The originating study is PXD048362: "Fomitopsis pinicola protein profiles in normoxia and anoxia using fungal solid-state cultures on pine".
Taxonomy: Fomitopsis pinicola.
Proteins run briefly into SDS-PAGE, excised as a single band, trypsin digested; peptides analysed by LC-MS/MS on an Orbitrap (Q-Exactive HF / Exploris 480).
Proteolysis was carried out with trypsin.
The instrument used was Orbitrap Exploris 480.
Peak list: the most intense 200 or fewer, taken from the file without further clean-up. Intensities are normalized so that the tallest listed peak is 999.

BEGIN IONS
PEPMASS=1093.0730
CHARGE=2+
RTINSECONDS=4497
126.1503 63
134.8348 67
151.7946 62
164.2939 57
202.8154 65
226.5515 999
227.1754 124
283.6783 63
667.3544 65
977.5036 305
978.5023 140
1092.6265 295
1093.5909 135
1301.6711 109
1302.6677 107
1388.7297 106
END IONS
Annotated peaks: 977.5036 [y8] | 978.5023 [y8+i] | 227.1754 [b2] | 1301.6711 [y12] | 1302.6677 [y12+i] | 1388.7297 [y13]
Call: LLLEAQESPAGVPQTFVEEK (60%)
Precursor neutral mass: 2184.131 Da